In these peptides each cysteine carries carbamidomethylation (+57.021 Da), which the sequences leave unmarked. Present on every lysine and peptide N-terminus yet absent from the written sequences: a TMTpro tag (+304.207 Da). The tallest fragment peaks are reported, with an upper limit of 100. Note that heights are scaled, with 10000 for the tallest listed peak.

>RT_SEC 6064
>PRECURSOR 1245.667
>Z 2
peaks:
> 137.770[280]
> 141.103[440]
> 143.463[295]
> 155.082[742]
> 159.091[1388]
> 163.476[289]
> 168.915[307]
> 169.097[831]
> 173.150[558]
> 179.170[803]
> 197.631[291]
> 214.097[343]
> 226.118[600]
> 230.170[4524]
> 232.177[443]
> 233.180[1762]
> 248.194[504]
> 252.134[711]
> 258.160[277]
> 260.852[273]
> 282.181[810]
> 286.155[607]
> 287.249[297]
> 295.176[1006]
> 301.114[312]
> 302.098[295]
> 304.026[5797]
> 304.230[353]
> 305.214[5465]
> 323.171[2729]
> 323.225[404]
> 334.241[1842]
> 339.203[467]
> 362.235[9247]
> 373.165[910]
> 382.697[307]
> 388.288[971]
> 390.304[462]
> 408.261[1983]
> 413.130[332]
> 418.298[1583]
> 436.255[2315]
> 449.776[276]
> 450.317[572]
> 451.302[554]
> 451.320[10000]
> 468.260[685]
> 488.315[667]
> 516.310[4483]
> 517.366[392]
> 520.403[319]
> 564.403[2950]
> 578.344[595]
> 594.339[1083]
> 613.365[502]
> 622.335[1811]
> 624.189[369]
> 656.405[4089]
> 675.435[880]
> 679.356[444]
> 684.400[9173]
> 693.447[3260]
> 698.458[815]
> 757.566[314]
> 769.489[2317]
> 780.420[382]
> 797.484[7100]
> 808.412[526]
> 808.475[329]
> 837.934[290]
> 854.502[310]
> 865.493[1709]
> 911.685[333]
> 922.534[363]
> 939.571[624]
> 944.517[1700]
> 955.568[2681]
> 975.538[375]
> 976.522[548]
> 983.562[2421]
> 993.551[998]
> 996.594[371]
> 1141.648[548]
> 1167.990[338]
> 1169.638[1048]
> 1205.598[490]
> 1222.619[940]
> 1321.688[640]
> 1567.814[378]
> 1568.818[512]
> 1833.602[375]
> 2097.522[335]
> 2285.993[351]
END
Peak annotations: {"y1+": 451.320, "y2+": 564.403, "y3+": 693.447, "y4+": 808.475, "y5+": 865.493, "y6+": 993.551, "y8+": 1222.619, "y9+": 1321.688, "b1+": 362.235, "b3+": 516.310, "b4+": 613.365, "b5+": 684.400, "b6+": 797.484, "b7+": 983.562, "b8+": 1169.638, "y3-H2O+": 675.435, "y6-H2O+": 975.538, "y6-NH3+": 976.522, "y8-NH3+": 1205.598, "a1+": 334.241, "a3+": 488.315, "a5+": 656.405, "a6+": 769.489, "a7+": 955.568, "a8+": 1141.648, "int PA-CO": 141.103, "int PG": 155.082, "int PA": 169.097, "int GPA": 226.118, "int PGP": 252.134, "int WV-CO": 258.160, "int PAL": 282.181, "int WV": 286.155, "int DQG": 301.114, "int GDE": 302.098, "int PGPA": 323.171, "int GPAL": 339.203, "int WW": 373.165, "int PGPAL": 436.255, "int PALW": 468.260, "int PGPALW": 622.335, "Imm-W": 159.091, "cleaved tag": 305.214}
Sequence: GPGPALWWVNDQGDEIK
ID confidence: 99%
Calculated monoisotopic mass: 2489.3200 Da | Bonds covered: 14 of 16 | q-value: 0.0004 | Measured neutral mass: 2489.319 Da

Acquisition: Species of origin: Rattus norvegicus. Male Wistar rats were fed the direct thyroid toxicant propylthiouracil or the indirect toxicant phenytoin at two doses for 2 or 4 weeks, or 4 weeks plus 2 weeks recovery, with vehicle-diet controls, to study thyroid toxicity by multi-omics. Liver and thyroid proteomes were measured in TMTpro 16-plex mixes, each combining treatment groups, controls and a pooled reference. The runs here are the two fractions of one liver TMT mix. Sample details: strain: Wistar (RjHan:WI), male; material: liver; fraction: 1. Digestion of the proteins employed trypsin. Instrument: Q Exactive HF, HCD.